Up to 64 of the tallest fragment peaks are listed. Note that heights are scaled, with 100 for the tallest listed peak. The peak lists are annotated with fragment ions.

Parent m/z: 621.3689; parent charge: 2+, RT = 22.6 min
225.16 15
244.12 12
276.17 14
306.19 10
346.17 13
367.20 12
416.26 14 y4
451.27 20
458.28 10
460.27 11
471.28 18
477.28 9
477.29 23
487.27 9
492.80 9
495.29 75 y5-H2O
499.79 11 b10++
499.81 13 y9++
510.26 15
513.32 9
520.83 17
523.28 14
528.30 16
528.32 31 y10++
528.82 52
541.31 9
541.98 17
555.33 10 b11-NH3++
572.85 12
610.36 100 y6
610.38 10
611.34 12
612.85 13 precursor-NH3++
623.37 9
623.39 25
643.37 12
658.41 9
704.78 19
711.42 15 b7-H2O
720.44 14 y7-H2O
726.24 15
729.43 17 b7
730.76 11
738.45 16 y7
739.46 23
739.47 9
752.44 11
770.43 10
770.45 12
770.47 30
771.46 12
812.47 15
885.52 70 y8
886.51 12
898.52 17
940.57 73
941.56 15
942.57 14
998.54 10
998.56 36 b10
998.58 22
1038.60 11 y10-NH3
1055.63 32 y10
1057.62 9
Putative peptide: SVGLFKPPATKP (prob. 0.99)
Chemical formula: C59H96N14O15 | Precursor mass error: +4.3 ppm | Cleavages seen: 8 of 11 | Residues the ladder does not order: S1-V2, A9-T10, K11-P12

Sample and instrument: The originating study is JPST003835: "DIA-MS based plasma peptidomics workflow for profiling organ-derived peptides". Origin (species): Mus musculus. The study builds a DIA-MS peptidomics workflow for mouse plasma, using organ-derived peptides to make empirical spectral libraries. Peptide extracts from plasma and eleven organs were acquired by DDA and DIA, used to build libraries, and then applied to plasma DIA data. The sample: material: liver; extract: endogenous peptide extract. Digestion: none; peptides measured without protease treatment. The mass spectrometer was timsTOF HT.